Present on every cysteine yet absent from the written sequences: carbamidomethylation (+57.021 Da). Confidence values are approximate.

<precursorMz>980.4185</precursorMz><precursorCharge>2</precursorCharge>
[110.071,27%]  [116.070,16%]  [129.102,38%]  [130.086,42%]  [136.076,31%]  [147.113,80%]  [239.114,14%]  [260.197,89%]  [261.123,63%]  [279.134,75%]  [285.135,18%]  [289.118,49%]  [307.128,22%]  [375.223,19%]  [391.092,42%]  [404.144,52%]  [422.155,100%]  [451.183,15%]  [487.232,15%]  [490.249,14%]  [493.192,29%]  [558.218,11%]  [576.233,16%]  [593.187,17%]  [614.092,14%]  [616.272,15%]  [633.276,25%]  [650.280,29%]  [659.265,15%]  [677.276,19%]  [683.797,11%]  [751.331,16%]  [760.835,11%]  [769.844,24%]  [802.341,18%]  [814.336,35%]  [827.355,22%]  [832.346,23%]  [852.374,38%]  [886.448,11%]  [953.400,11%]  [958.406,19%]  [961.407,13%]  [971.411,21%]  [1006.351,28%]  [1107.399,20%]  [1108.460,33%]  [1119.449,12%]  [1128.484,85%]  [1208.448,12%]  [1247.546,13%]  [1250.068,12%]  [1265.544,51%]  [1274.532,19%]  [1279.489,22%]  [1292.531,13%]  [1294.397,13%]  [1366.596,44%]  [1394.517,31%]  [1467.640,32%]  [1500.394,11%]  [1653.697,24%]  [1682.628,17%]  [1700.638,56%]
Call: [+42.0106]-TYDATTHFETTCDDIK
Conf.: 99%
Mods: acetylation on the N-terminus | Chemical formula: C83H122N20O33S | Monoisotopic mass: 1958.8204 Da | Share of listed intensity explained: 79% | Bonds covered: 13 of 15 | Protein match: Rab GDP dissociation inhibitor beta (GDI2, P50395) | Protein's organism: Homo sapiens | Measured neutral mass: 1958.822 Da | Order taken from the database: T1-Y2, F8-E9
Peaks accounted for: immonium H = 110.07, a1 = 116.07, y1-H2O = 129.10, y1-NH3 = 130.09, immonium Y = 136.08, y1 = 147.11, internal TH = 239.11, y2 = 260.20, a2 = 279.13, internal HF = 285.14, b2-H2O = 289.12, b2 = 307.13, y3 = 375.22, internal CDD = 391.09, b3-H2O = 404.14, b3 = 422.16, internal YDAT = 451.18, internal TTHF = 487.23, y4 = 490.25, b4 = 493.19, b5-H2O = 576.23, y10^2 = 633.28, y5 = 650.28, b6-H2O = 677.28, y11^2 = 683.80, y6 = 751.33, y13-H2O^2 = 760.84, y13^2 = 769.84, b7-H2O = 814.34, y14^2 = 827.36, b7 = 832.35, y7 = 852.37, b8-H2O = 961.41, parent-H2O^2 = 971.41, b9 = 1108.46, y9 = 1128.48, y10 = 1265.54, b11-H2O = 1292.53, y11 = 1366.60, y12 = 1467.64, y14 = 1653.70, b14-H2O = 1682.63, b14 = 1700.64

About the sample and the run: The biological source of the sample is Homo sapiens. Sample conditions: clinical group: histologically normal; time: adult; material: testis; extract: SDS-PAGE gel protein fractionation; method: gel fractionation, LTQ Orbitrap Elite; fraction: 14. Protein digestion was performed with trypsin. Precursors were fragmented using HCD.